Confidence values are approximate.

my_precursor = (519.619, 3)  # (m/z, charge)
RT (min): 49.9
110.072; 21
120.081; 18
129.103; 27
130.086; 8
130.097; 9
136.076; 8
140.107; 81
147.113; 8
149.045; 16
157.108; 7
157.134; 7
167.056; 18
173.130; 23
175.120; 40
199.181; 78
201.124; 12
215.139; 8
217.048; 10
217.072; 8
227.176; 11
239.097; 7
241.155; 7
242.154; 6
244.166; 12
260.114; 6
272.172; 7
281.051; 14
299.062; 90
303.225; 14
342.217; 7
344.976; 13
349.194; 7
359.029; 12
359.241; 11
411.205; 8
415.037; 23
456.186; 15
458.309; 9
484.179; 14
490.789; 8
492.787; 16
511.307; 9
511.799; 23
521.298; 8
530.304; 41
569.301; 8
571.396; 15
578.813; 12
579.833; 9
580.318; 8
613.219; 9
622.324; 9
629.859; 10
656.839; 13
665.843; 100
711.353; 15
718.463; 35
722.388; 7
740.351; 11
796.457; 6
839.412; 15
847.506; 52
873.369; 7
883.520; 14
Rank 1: LISSDGHEFIVK[Propionyl]R 0.90
PTMs: propionylation on K12; Matched intensity: 40%; Bond coverage: 12 of 12; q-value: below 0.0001; Species: Homo sapiens; Measured neutral mass: 1555.835 Da
Assignments:
175.120  y1
359.241  y2
458.309  y3
571.396  y4
718.463  y5
847.506  y6
492.787  y7^2+
521.298  y8^2+
578.813  y9^2+
622.324  y10^2+
665.843  y11^2+
722.388  y12^2+
227.176  b2
157.108  y1-H2O
342.217  y2-NH3
656.839  y11-H2O^2+
199.181  a2
110.072  immonium H
120.081  immonium F

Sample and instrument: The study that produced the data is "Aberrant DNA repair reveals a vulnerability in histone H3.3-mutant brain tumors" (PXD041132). Sample organism: Homo sapiens. The peptides come from proteins digested with trypsin. Setup: Q Exactive HF, HCD.